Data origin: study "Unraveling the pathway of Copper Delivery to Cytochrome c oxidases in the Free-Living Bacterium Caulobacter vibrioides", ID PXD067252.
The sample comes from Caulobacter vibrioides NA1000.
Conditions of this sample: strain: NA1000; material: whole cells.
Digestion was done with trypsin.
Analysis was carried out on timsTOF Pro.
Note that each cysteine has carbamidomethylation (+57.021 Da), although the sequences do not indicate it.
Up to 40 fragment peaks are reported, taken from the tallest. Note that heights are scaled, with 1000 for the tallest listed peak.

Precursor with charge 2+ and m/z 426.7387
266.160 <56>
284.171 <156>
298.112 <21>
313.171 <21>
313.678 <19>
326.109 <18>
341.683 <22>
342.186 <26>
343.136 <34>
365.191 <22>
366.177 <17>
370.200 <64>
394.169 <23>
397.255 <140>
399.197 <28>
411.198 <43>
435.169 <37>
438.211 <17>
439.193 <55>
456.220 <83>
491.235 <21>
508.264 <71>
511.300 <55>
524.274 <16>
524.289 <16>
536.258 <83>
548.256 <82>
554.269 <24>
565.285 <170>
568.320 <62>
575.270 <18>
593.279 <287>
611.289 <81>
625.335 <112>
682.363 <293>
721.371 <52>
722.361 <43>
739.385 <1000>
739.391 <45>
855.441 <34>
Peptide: IGGGGNIHK
Est. probability: 0.99
Close rivals: -
Formula: C36H61N13O11; Precursor mass error: +1.8 ppm; Intensity explained: 64%; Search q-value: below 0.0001; From protein: Aminopeptidase N (CCNA_03680, A0A0H3CCT8); Location: 41-49; Organism: Caulobacter vibrioides; Residues whose order the peaks leave open: H8-K9
Peak annotations:
266.160 <56> (y2-H2O)
284.171 <156> (y2)
298.112 <21> (none)
313.171 <21> (y6++)
313.678 <19> (none)
326.109 <18> (none)
341.683 <22> (y7++)
342.186 <26> (none)
343.136 <34> (none)
365.191 <22> (internal NIH)
366.177 <17> (none)
370.200 <64> (y8++)
394.169 <23> (none)
397.255 <140> (y3)
399.197 <28> (none)
411.198 <43> (none)
435.169 <37> (none)
438.211 <17> (b6-H2O)
439.193 <55> (b6-NH3)
456.220 <83> (b6)
491.235 <21> (none)
508.264 <71> (none)
511.300 <55> (y4)
524.274 <16> (none)
524.289 <16> (none)
536.258 <83> (none)
548.256 <82> (none)
554.269 <24> (none)
565.285 <170> (none)
568.320 <62> (y5)
575.270 <18> (none)
593.279 <287> (none)
611.289 <81> (none)
625.335 <112> (y6)
682.363 <293> (y7)
721.371 <52> (none)
722.361 <43> (y8-NH3)
739.385 <1000> (y8)
739.391 <45> (none)
855.441 <34> (none)